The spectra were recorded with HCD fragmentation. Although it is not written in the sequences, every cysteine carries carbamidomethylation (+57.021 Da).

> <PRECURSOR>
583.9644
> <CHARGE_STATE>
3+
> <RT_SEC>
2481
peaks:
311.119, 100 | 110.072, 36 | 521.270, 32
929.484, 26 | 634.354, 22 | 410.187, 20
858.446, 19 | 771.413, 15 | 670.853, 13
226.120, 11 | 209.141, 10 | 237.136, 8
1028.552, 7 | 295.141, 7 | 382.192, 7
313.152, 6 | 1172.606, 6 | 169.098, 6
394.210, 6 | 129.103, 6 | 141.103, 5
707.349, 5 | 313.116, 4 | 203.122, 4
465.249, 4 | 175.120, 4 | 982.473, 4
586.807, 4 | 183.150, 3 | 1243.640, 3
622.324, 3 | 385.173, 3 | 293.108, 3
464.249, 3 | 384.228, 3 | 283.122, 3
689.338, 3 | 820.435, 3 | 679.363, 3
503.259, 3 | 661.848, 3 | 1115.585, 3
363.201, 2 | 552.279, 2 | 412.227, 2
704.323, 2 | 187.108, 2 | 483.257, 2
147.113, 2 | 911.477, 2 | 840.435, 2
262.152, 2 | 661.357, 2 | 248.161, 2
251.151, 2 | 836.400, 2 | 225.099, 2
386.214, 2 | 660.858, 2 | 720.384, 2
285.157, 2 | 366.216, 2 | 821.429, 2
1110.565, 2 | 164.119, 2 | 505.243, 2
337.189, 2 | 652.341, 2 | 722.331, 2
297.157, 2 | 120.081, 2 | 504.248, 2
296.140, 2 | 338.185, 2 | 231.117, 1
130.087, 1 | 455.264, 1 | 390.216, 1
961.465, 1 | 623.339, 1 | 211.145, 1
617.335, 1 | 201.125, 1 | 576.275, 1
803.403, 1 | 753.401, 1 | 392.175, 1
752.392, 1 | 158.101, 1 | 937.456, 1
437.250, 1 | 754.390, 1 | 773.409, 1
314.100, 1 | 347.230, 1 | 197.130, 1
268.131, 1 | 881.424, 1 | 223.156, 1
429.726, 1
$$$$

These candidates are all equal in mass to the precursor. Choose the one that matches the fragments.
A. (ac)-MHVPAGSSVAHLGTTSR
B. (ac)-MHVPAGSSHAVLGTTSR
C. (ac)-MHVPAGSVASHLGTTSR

C, namely (ac)-MHVPAGSVASHLGTTSR. In terms of matched b and y ions, the counts are 19 for A, 17 for B and 23 for C.

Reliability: 99%
Ions assigned:
imm. H: 110.072
int. PA-CO: 141.103
int. PA: 169.098
y(1): 175.120
int. SV: 187.108
int. VP: 197.130
int. HV-CO: 209.141
int. HL-CO: 223.156
int. SH: 225.099
int. PAG: 226.120
int. HV: 237.136
int. HL: 251.151
y(2): 262.152
a(2): 283.122
b(2)-H2O: 293.108
b(2): 311.119
int. PAGS: 313.152
int. SHL: 338.185
y(3): 363.201
a(3): 382.192
y(7)²⁺: 386.214
b(3)-H2O: 392.175
b(3): 410.187
y(8)²⁺: 429.726
y(4): 464.249
y(9)²⁺: 465.249
int. PAGSVA: 483.257
y(5)-H2O: 503.259
y(5)-NH3: 504.248
y(5): 521.270
y(12)²⁺: 586.807
y(13)²⁺: 622.324
y(6): 634.354
y(14)-H2O²⁺: 661.848
y(14)²⁺: 670.853
b(7)-H2O: 704.323
y(15)²⁺: 720.384
b(7): 722.331
y(7)-H2O: 753.401
y(7)-NH3: 754.390
y(7): 771.413
y(8)-H2O: 840.435
y(8): 858.446
y(9)-H2O: 911.477
y(9): 929.484
b(10)-H2O: 961.465
y(10): 1028.552
y(11): 1115.585
y(12): 1172.606
y(13): 1243.640